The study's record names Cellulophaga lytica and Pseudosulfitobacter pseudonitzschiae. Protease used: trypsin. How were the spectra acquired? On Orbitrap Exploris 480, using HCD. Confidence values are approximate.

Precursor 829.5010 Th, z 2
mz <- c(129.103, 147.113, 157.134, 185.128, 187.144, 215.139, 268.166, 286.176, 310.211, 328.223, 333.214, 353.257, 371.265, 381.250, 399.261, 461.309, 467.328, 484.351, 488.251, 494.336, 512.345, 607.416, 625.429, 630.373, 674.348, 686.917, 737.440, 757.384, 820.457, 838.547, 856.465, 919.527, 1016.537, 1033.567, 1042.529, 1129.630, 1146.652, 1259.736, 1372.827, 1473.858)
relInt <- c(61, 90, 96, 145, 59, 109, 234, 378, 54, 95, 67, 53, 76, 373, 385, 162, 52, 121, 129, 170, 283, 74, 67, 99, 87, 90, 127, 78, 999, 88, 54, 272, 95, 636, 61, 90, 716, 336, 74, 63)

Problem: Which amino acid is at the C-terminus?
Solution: The residue is lysine (K).

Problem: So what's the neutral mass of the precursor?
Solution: Evaluating 2 × (m/z − 1.00728) gives 1656.987 Da.

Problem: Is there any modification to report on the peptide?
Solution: No modification to report.

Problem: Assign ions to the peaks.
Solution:
  147.113 y1 +K
  333.214 y3 +SV
  461.309 y4 +K
  820.457 y7 +PFD
  919.527 y8 +V
  1033.567 y9 +N
  1146.652 y10 +L
  1259.736 y11 +L
  630.373 y11^2
  1372.827 y12 +L
  686.917 y12^2
  1473.858 y13 +T
  737.440 y13^2
  185.128 b2 +AL
  286.176 b3 +T
  399.261 b4 +L
  512.345 b5 +L
  625.429 b6 +L
  838.547 b8 +NV
  129.103 y1-18
  1016.537 y9-17
  1129.630 y10-17
  268.166 b3-18
  381.250 b4-18
  494.336 b5-18
  607.416 b6-18
  157.134 a2
  371.265 a4
  484.351 a5
  187.144 internal LT-28
  215.139 internal LT
  310.211 internal LTL-18
  328.223 internal LTL
  488.251 internal PFDK
  674.348 internal PFDKSV

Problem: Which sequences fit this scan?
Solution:
  ALTLLLNVPFDKSVK [0.99]

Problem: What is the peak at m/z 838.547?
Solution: Assignment for m/z 838.547: b8, i.e. the first 8 residues (ALTLLLNV), charge 1+.

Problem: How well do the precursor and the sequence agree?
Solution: A theoretical m/z of 829.4980 puts the error at +3.6 ppm.

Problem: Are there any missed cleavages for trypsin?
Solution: Missed cleavages: 1; C-terminal to K12.